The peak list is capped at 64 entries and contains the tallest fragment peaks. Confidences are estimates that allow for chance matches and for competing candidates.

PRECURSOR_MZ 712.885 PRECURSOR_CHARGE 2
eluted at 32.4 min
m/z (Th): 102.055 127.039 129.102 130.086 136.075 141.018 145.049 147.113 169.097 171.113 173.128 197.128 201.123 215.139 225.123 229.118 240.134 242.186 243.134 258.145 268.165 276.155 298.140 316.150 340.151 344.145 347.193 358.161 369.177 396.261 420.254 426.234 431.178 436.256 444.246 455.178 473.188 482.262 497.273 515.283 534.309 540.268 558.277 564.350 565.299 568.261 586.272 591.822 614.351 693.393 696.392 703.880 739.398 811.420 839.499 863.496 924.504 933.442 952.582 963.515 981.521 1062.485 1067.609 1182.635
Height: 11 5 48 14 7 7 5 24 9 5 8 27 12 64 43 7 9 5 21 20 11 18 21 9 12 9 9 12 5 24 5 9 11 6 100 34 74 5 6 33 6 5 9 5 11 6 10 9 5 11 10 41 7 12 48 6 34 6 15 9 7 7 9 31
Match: (ac)-SLDDIKPVAPAEK (probable)
Modified residues: acetylation on the N-terminus; Explained intensity: 88%; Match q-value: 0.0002; From protein: DUF5689 domain-containing protein (CTM62_01895, A0A2D3L4V1); Location: 278-290; Taxon: Prevotella intermedia
Fragment assignments:
102.055: a1+
129.102: y1-H2O+
130.086: y1-NH3+
147.113: y1+
169.097: int(AP)
171.113: int(VA)
197.128: int(PV)
201.123: int(LD-CO)
215.139: a2+
225.123: b2-H2O+
229.118: int(LD)
240.134: int(APA)
242.186: int(IK)
243.134: b2+
258.145: y2-H2O+
268.165: int(PVA)
276.155: y2+
298.140: int(PAE)
340.151: b3-H2O+
344.145: int(LDD)
347.193: y3+
358.161: b3+
369.177: int(APAE)
396.261: int(KPVA)
420.254: y8++
426.234: y4-H2O+
436.256: int(PVAPA)
444.246: y4+
455.178: b4-H2O+
473.188: b4+
482.262: b9-H2O++
497.273: y5-H2O+
515.283: y5+
534.309: y10++
558.277: a5+
565.299: int(PVAPAE)
568.261: b5-H2O+
586.272: b5+
591.822: y11++
614.351: y6+
693.393: y7-H2O+
703.880: p-H2O++
811.420: b7+
839.499: y8+
952.582: y9+
963.515: b9-H2O+
981.521: b9+
1067.609: y10+
1182.635: y11+

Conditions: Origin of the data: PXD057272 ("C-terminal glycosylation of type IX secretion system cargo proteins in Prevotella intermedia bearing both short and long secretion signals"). Organism(s): Prevotella intermedia ATCC 25611 = DSM 20706. Recorded for this sample: strain: ATCC 25611; medium: brain-heart infusion and tryptic soy broth with hemin, vitamin K and cysteine; time: 24 h growth. The sample was digested using trypsin. Instrument: Orbitrap Fusion Lumos.